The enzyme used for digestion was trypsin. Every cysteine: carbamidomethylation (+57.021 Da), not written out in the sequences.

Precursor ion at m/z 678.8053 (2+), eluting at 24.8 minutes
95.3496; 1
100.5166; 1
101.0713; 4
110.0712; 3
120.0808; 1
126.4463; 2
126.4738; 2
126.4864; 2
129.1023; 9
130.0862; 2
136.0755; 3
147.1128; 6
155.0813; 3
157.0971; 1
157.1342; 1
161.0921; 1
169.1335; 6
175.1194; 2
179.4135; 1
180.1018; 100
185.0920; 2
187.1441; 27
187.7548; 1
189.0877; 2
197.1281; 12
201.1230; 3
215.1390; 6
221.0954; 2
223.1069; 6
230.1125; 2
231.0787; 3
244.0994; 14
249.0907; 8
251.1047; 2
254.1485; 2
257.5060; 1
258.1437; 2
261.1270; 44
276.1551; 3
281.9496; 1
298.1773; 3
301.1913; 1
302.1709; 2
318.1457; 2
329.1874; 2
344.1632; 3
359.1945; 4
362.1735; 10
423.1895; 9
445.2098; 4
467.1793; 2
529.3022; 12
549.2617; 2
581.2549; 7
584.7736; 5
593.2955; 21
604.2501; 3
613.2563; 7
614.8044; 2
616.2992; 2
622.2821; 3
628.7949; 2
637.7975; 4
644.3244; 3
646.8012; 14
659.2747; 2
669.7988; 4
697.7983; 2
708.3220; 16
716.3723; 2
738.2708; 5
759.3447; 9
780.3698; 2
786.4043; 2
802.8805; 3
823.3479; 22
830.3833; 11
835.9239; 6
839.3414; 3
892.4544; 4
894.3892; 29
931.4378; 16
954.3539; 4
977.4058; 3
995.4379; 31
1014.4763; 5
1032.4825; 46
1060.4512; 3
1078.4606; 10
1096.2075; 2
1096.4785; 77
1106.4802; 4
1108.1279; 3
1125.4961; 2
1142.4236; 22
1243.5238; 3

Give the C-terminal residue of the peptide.
Lysine, i.e. K.

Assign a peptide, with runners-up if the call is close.
IM[Oxidation]TTADDGLM[Oxidation]EK (prob. 99%)

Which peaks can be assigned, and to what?
129.10 → y1-H2O
130.09 → y1-NH3
147.11 → y1
197.13 → b2-CH4SO
258.14 → y2-H2O
261.13 → b2
276.16 → y2
298.18 → b3-CH4SO
318.15 → internal-GLM[Oxidation]
344.16 → b3-H2O
359.19 → y3-CH4SO
362.17 → b3
423.19 → y3
445.21 → b4-H2O
593.30 → y5
613.26 → y11-H2O²⁺
644.32 → y6-CH4SO
646.80 → precursor-CH4SO²⁺
669.80 → precursor-H2O²⁺
708.32 → y6
823.35 → y7
830.38 → y8-CH4SO
894.39 → y8
931.44 → y9-CH4SO
995.44 → y9
1032.48 → y10-CH4SO
1078.46 → y10-H2O
1096.48 → y10
1243.52 → y11

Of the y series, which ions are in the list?
y1, y2, y3, y5, y6, y7, y8, y9, y10 and y11.

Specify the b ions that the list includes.
b2 and b3.